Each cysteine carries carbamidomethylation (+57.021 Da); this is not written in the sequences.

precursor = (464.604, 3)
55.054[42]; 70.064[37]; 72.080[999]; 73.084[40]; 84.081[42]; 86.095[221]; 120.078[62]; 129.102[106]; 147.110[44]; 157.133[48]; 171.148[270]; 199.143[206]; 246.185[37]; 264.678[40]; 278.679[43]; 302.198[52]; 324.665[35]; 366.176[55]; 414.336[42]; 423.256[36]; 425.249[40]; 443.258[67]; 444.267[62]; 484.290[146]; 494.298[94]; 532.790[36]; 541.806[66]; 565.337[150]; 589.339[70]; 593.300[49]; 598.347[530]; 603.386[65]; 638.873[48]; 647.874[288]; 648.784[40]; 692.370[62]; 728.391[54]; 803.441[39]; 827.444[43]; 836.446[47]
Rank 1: KGGLSIGDVAAIYK
Match confidence: high
Lower-ranked matches: nothing close
Formula: C63H106N16O19
Calculated mass: 1390.7820 Da
Share of listed intensity explained: 47%
Order not fixed by the main ion series: K1-S5, G7-D8
Identified fragments:
- V immonium, 72.080
- V immonium 13C, 73.084
- K-NH3 immonium, 84.081
- L/I immonium, 86.095
- y1-H2O, 129.102
- y1, 147.110
- b6++, 278.679
- y3, 423.256
- b5-H2O, 425.249
- b5, 443.258
- y4, 494.298
- b12++, 541.806
- y5, 565.337
- b8, 728.391
- b9, 827.444
- y8, 836.446

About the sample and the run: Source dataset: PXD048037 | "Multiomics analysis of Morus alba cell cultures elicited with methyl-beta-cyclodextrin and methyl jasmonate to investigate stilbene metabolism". Derived from Morus alba. Recorded for this sample: material: suspension culture cells; extract: total protein, phenol extraction, tryptic digest. Digest: trypsin. Acquisition details: instrument 6550 iFunnel Q-TOF LC/MS, fragmentation CID.